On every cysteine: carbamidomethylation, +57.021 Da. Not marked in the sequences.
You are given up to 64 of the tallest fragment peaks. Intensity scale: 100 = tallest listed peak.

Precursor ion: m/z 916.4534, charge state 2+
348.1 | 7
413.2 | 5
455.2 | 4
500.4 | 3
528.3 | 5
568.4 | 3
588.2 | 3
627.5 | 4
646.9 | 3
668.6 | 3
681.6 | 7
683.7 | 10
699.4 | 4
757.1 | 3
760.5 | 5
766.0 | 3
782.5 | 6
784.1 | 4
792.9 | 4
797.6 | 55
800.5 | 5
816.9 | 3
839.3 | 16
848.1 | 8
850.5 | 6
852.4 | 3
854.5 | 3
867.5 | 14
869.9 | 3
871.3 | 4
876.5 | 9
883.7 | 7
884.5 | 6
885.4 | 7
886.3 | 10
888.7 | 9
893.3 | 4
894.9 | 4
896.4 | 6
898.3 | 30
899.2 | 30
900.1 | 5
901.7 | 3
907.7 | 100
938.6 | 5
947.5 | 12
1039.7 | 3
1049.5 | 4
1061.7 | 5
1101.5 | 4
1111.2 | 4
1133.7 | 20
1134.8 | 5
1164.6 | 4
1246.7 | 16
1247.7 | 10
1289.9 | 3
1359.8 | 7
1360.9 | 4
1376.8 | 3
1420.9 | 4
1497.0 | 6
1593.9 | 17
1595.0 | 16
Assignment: HTPHLLGEAYNWHTR (confident, 99%)
Elemental formula: C83H118N26O22 | Intensity explained: 58% | Backbone bonds with an ion: 9 of 14 | Order taken from the database: G7-E8, Y10-W12, H13-R15
Peak identities: {"y3": 413.2, "b4-H2O": 455.2, "b5-H2O": 568.4, "b6-H2O": 681.6, "b6": 699.4, "y13 2+": 797.6, "y14-H2O 2+": 839.3, "y14 2+": 848.1, "b8-H2O": 867.5, "y6": 876.5, "p-H2O 2+": 907.7, "b9-H2O": 938.6, "y7": 947.5, "y9": 1133.7, "y9 13C": 1134.8, "y10": 1246.7, "y10 13C": 1247.7, "y11": 1359.8, "y11 13C": 1360.9, "y12": 1497.0, "y13": 1593.9, "y13 13C": 1595.0}

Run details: The sample material stems from Cutibacterium granulosum DSM 20700. The proteins had been digested by trypsin. Spectra were recorded on Orbitrap Fusion Lumos using CID fragmentation. The fragment scans are low resolution (about ±0.5 m/z).